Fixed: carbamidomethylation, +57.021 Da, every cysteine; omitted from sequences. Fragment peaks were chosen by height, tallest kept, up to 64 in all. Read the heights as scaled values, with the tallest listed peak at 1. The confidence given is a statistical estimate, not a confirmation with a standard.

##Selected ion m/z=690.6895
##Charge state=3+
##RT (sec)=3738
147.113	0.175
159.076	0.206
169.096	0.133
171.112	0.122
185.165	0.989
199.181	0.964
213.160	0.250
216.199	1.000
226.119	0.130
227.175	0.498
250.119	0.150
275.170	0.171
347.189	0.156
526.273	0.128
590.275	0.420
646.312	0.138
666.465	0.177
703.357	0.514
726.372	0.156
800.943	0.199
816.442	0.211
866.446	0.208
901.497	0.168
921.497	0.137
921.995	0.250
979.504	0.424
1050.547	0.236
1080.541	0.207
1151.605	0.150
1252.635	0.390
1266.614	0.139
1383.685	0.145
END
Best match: LVSASTGAMTTALDQAYKNK
Match probability: 90%
Alternatives: none
PTMs: none
Molecular formula: C88H148N24O31S
Mass error: +0.2 ppm
Bond coverage: 8 of 19
Neutral mass: 2069.047 Da
Peak labels:
y1: 147.113
a2: 185.165
b2: 213.160
y7: 866.446
y8: 979.504
y9: 1050.547
y10: 1151.605
y11: 1252.635
y12: 1383.685

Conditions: The sample material stems from Streptococcus mutans serotype C. Experimental condition: material: cytoplasmic membrane; medium: Terleckyj defined medium; genotype: srtA deletion. Enzymatic digestion was performed using trypsin. Mass spectrometer used: Q Exactive HF.